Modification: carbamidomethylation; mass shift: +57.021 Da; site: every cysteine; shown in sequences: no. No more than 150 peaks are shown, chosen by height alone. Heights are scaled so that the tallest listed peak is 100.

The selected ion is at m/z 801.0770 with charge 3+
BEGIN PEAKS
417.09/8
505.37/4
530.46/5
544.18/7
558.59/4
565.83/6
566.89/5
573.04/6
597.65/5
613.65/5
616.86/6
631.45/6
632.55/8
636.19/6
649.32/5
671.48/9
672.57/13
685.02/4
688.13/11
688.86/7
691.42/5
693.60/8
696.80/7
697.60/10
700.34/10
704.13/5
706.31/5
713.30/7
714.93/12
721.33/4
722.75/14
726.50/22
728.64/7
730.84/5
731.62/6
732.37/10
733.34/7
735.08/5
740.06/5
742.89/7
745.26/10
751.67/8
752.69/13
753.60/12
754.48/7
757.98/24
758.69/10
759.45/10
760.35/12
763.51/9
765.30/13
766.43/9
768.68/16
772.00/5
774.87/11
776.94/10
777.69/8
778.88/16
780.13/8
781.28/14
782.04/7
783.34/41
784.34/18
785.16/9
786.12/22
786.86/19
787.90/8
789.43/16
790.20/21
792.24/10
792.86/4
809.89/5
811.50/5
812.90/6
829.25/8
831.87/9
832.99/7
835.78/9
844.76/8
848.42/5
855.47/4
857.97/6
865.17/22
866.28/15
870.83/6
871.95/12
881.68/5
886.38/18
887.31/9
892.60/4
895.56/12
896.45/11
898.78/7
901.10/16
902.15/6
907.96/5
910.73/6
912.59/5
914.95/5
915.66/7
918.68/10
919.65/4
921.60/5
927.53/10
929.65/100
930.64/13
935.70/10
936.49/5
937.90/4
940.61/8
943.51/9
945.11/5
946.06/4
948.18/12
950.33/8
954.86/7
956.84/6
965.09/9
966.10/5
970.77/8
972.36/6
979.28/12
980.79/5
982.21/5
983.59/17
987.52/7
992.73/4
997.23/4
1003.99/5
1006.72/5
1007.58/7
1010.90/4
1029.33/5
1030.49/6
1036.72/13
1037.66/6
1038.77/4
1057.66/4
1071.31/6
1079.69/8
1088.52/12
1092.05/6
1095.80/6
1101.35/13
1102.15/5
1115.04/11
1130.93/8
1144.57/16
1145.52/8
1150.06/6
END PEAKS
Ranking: no peptide assigned

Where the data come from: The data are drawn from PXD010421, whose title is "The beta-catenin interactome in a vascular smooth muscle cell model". The sample was prepared from Rattus norvegicus. Sample conditions: strain: A10 (ATCC CRL-1476); material: aortic vascular smooth muscle cells; medium: high glucose DMEM with 10% fetal bovine serum; treatment: rabbit serum control pull-down; extract: immunoprecipitate eluate. Proteins were digested with trypsin. Instrument: LTQ Orbitrap Elite, CID. Fragment m/z values are accurate only to about 0.5.